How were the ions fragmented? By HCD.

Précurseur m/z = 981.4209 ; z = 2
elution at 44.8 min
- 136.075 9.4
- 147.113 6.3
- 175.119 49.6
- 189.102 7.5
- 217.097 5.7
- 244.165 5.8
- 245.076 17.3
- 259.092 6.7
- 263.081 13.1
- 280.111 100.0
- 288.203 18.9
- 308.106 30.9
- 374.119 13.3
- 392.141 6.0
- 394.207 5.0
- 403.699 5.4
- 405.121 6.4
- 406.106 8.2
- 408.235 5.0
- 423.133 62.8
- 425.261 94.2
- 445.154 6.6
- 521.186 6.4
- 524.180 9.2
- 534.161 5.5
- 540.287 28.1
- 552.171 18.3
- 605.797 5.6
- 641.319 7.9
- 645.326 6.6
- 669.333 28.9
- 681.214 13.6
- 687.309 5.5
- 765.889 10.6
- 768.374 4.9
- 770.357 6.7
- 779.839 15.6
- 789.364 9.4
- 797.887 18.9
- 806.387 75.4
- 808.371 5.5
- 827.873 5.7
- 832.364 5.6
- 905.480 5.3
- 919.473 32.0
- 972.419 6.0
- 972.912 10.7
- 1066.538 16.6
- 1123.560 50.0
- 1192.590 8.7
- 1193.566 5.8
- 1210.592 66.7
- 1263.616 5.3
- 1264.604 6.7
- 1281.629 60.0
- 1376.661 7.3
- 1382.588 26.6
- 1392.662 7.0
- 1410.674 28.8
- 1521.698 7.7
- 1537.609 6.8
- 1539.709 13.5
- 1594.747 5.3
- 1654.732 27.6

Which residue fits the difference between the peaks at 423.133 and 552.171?
A residue mass of 129.043, that of glutamate (E), matches the observed gap of 129.038.

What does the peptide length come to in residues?
It has 16 residues.

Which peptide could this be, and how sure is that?
#1 C[Carbamidomethyl]FDEEASGFIHEDHLR: near certain, 99%

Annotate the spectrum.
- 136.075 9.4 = ?
- 147.113 6.3 = ?
- 175.119 49.6 = y1
- 189.102 7.5 = ?
- 217.097 5.7 = ?
- 244.165 5.8 = ?
- 245.076 17.3 = internal DE
- 259.092 6.7 = internal EE
- 263.081 13.1 = ?
- 280.111 100.0 = a2
- 288.203 18.9 = y2
- 308.106 30.9 = b2
- 374.119 13.3 = internal DEE
- 392.141 6.0 = internal FDE
- 394.207 5.0 = ?
- 403.699 5.4 = ?
- 405.121 6.4 = b3-H2O
- 406.106 8.2 = ?
- 408.235 5.0 = y3-NH3
- 423.133 62.8 = b3
- 425.261 94.2 = y3
- 445.154 6.6 = internal DEEA
- 521.186 6.4 = internal FDEE
- 524.180 9.2 = a4
- 534.161 5.5 = b4-H2O
- 540.287 28.1 = y4
- 552.171 18.3 = b4
- 605.797 5.6 = y10++
- 641.319 7.9 = y11++
- 645.326 6.6 = ?
- 669.333 28.9 = y5
- 681.214 13.6 = b5
- 687.309 5.5 = ?
- 765.889 10.6 = ?
- 768.374 4.9 = ?
- 770.357 6.7 = y13++
- 779.839 15.6 = ?
- 789.364 9.4 = y6-NH3
- 797.887 18.9 = ?
- 806.387 75.4 = y6
- 808.371 5.5 = ?
- 827.873 5.7 = y14++
- 832.364 5.6 = ?
- 905.480 5.3 = ?
- 919.473 32.0 = y7
- 972.419 6.0 = precursor-H2O++
- 972.912 10.7 = precursor-NH3++
- 1066.538 16.6 = y8
- 1123.560 50.0 = y9
- 1192.590 8.7 = y10-H2O
- 1193.566 5.8 = y10-NH3
- 1210.592 66.7 = y10
- 1263.616 5.3 = y11-H2O
- 1264.604 6.7 = y11-NH3
- 1281.629 60.0 = y11
- 1376.661 7.3 = ?
- 1382.588 26.6 = ?
- 1392.662 7.0 = y12-H2O
- 1410.674 28.8 = y12
- 1521.698 7.7 = y13-H2O
- 1537.609 6.8 = ?
- 1539.709 13.5 = y13
- 1594.747 5.3 = ?
- 1654.732 27.6 = y14